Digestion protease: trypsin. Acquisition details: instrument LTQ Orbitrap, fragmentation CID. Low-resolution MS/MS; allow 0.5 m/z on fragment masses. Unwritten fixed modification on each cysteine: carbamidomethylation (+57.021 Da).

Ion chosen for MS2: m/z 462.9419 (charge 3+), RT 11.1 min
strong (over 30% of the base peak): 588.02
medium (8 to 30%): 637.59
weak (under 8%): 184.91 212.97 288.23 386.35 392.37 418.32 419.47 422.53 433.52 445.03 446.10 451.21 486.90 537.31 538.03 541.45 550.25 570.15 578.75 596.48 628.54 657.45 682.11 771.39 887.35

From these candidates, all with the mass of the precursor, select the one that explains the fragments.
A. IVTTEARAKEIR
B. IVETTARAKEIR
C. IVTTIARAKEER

A, that is, IVTTEARAKEIR. b and y ion matches: 10 for A, 8 for B and 6 for C.

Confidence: very strong, 99%
Peak labels: 588.02 = y10++, 637.59 = y11++, 628.54 = y11-H2O++, 537.31 = y9++, 212.97 = b2+, 422.53 = y7++, 288.23 = y2+, 392.37 = y10+++, 578.75 = y10-H2O++, 771.39 = b7+